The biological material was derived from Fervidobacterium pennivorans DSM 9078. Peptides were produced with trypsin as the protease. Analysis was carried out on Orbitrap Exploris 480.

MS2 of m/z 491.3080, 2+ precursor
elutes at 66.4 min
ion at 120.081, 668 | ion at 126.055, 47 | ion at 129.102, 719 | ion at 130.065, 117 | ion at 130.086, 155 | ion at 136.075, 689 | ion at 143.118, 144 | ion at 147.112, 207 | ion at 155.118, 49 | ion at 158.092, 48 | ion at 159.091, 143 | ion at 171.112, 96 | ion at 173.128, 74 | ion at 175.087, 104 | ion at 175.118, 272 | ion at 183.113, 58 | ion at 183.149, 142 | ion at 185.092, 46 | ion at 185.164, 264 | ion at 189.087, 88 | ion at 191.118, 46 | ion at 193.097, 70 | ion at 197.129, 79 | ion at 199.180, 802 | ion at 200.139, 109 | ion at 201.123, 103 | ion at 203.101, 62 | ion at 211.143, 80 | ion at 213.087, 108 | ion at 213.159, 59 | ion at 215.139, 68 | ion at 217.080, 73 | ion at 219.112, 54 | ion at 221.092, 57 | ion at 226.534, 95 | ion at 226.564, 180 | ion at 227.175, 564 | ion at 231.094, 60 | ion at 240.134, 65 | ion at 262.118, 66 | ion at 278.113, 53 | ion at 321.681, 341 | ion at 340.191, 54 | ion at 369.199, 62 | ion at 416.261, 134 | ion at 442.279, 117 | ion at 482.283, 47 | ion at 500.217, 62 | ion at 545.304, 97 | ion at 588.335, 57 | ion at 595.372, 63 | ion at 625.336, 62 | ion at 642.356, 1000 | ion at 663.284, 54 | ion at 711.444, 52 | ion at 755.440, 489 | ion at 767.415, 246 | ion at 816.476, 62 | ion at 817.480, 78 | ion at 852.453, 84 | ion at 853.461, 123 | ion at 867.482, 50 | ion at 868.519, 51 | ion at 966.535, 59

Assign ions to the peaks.
642.356  y5
199.180  a2
227.175  b2
755.440  y6
321.681  y5++
175.118  y1
416.261  y3
545.304  y4
868.519  y7
158.092  y1-NH3

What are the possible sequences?
* LILPELQR | 0.99